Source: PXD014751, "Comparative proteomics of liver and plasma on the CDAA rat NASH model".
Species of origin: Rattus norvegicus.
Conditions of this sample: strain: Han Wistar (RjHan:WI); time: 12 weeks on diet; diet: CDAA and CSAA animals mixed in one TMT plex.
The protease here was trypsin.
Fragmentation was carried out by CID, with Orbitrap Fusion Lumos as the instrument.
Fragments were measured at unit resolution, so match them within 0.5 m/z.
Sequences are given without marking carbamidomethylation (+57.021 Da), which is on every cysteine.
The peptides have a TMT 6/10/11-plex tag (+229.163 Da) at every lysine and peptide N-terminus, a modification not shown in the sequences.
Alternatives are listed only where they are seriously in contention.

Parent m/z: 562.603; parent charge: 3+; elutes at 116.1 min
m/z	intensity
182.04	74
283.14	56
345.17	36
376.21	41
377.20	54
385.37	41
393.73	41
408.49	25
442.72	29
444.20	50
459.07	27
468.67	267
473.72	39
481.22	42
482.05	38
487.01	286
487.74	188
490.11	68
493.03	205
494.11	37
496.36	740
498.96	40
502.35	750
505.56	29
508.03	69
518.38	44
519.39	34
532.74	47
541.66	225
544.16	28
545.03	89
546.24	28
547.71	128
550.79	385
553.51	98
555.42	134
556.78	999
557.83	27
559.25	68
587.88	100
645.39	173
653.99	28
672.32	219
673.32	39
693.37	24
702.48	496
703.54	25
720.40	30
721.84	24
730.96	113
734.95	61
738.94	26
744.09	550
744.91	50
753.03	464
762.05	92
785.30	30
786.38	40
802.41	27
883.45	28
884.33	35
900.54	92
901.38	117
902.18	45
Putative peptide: DVDIIDHHDNTY
Assignment confidence: 99%
Modifications: only the fixed ones; Calculated mass: 1684.7896 Da; Intensity explained: 55%; Cleavages seen: 10 of 11; Source protein: Filamin A (Flna, A0A8I5ZV49); Residues: 922-933; Organism: Rattus norvegicus; Measured neutral mass: 1684.787 Da; Cleavage: one end was not made by the enzyme
Peak assignments:
182.04 → y1
283.14 → y2
786.38 → y6
901.38 → y7
345.17 → b1
444.20 → b2
559.25 → b3
672.32 → b4
900.54 → b6
587.88 → b8++
645.39 → b9++
702.48 → b10++
468.67 → b10+++
753.03 → b11++
502.35 → b11+++
555.42 → y9-H2O++
744.09 → b11-H2O++
556.78 → precursor-H2O+++
673.32 → b4 M+1